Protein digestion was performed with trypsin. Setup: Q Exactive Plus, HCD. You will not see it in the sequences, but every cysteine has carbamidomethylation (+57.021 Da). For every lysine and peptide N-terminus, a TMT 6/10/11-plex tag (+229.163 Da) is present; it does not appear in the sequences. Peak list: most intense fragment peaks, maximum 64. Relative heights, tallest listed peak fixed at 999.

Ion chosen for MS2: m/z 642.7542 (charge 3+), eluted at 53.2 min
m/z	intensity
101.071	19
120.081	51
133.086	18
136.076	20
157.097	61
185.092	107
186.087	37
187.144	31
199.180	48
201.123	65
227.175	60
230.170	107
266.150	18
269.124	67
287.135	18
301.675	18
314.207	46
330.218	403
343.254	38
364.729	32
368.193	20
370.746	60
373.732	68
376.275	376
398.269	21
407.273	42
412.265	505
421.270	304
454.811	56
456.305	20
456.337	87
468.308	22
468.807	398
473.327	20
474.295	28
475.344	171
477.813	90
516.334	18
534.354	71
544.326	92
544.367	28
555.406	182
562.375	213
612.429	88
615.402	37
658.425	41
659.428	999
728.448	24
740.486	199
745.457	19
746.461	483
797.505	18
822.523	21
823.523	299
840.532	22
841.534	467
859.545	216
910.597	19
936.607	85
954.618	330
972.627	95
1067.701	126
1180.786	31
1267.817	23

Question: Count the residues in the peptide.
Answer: 14 residues in total.

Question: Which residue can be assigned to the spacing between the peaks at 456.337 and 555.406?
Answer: gap=99.069; residue=valine (V); residue mass=99.068

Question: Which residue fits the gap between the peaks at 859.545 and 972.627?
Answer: That is a gap of 113.082, so it matches leucine or isoleucine (L/I) (residue mass 113.084).

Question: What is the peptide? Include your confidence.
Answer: IIVGQTIILSPSVK (0.99)

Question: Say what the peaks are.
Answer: 101.07 -> immonium Q, 157.10 -> internal VG, 185.09 -> internal SP, 186.09 -> internal GQ, 199.18 -> internal II-CO, 201.12 -> internal LS, 227.18 -> internal II, 230.17 -> tag ion, 269.12 -> internal GQT-H2O, 287.14 -> internal GQT, 314.21 -> internal ILS, 330.22 -> y_4++, 343.25 -> b_1, 364.73 -> y_5-H2O++, 373.73 -> y_5++, 376.28 -> y_1, 421.27 -> y_6-H2O++, 456.34 -> b_2, 475.34 -> y_2, 477.81 -> y_7-H2O++, 534.35 -> y_8-H2O++, 544.37 -> y_3-H2O, 555.41 -> b_3, 562.38 -> y_3, 612.43 -> b_4, 659.43 -> y_4, 728.45 -> y_5-H2O, 740.49 -> b_5, 746.46 -> y_5, 823.52 -> b_6-H2O, 841.53 -> b_6, 859.55 -> y_6, 936.61 -> b_7-H2O, 954.62 -> b_7, 972.63 -> y_7, 1067.70 -> b_8, 1180.79 -> b_9, 1267.82 -> b_10